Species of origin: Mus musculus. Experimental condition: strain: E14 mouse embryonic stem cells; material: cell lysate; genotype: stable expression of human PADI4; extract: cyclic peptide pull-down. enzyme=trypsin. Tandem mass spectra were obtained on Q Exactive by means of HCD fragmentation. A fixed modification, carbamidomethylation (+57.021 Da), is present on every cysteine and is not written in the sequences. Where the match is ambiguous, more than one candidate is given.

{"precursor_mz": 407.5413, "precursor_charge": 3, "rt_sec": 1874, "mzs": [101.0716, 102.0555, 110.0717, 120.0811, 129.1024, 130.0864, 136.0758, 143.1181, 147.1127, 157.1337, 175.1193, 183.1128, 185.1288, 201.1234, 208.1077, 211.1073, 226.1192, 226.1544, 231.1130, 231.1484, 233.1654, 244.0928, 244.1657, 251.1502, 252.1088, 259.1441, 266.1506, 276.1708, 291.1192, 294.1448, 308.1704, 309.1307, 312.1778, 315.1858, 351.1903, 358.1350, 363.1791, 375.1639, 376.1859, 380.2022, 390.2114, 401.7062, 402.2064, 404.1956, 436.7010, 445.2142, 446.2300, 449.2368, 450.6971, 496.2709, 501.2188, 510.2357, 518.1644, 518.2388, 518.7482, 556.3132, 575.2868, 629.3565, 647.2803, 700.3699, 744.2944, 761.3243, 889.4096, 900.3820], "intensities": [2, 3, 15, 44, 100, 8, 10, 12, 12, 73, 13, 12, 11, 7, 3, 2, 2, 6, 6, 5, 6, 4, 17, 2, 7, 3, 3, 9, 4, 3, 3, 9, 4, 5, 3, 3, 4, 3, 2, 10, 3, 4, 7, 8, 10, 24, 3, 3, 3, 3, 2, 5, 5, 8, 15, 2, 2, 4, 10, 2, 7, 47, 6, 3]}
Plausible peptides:
* ALFKNENCPK (confident)
Chemical formula: C53H85N15O16S | Intensity explained: 69% | Protein match: La-related protein 4 (Larp4, Q8BWW4) | Organism: Mus musculus | Measured neutral mass: 1219.602 Da | Residues whose order the peaks leave open: none
Annotation:
- 129.1024: y1-H2O
- 157.1337: a2
- 761.3243: y6
- 120.0811: immonium F
- 445.2142: y7^2
- 244.1657: y2
- 518.7482: y8^2
- 147.1127: y1
- 185.1288: b2
- 436.7010: y7-NH3^2
- 647.2803: y5
- 276.1708: internal-FK
- 130.0864: y1-NH3
- 404.1956: y3
- 518.2388: y4
- 744.2944: y6-NH3
- 889.4096: y7
- 226.1544: y2-H2O
- 510.2357: y8-NH3^2
- 518.1644: internal-NENC
- 244.0928: internal-NE
- 102.0555: immonium E
- 390.2114: internal-FKN
- 358.1350: internal-NEN
- 575.2868: y9^2